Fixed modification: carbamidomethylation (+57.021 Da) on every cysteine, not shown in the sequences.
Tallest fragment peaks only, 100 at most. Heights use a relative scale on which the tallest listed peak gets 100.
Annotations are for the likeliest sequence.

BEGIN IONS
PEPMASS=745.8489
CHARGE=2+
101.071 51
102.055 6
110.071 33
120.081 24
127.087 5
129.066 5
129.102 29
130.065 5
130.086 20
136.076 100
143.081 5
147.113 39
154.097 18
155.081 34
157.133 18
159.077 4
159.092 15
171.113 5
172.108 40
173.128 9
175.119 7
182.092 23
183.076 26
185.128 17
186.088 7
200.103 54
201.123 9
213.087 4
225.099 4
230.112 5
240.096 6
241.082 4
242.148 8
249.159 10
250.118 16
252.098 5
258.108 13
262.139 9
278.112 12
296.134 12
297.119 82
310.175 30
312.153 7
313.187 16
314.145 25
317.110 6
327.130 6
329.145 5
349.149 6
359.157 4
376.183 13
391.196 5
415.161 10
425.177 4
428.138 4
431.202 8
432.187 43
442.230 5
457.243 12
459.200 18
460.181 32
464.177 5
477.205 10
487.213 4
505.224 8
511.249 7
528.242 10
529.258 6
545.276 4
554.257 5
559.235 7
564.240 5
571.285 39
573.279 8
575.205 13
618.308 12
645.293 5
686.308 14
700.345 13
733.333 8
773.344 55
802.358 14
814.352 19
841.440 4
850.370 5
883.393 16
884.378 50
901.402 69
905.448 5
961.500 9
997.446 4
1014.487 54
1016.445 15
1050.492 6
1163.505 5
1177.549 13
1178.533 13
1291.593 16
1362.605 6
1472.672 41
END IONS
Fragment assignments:
147.113 → y1
310.175 → y2
457.243 → y3
571.285 → y4
686.308 → y5
773.344 → y6
901.402 → y7
1014.487 → y8
1177.549 → y9
1291.593 → y10
200.103 → b2
314.145 → b3
477.205 → b4
129.102 → y1-H2O
130.086 → y1-NH3
554.257 → y4-NH3
883.393 → y7-H2O
884.378 → y7-NH3
182.092 → b2-H2O
183.076 → b2-NH3
296.134 → b3-H2O
297.119 → b3-NH3
459.200 → b4-H2O
460.181 → b4-NH3
700.345 → b6-H2O
1016.445 → b9-H2O
1163.505 → b10-H2O
101.071 → a1
172.108 → a2
186.088 → internal-AN
242.148 → internal-IQ
250.118 → internal-NY-CO
278.112 → internal-NY
317.110 → internal-SDN
349.149 → internal-ANY
391.196 → internal-NYI
464.177 → internal-SDNF
120.081 → imm. F
136.076 → imm. Y
Plausible peptides: {"QANYIQSDNFYK": 0.99}
Formula: C67H95N17O22 | Precursor mass error: -0.3 ppm | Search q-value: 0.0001 | Taxon: Danio rerio | Precursor neutral mass: 1489.683 Da

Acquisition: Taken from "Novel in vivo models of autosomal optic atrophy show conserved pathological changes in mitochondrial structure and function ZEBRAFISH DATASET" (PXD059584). Material from Danio rerio was analysed. Enzyme used for proteolysis: trypsin. Acquisition instrument: Q Exactive. Fragments with a clear isotope pattern were recalculated as singly charged ions.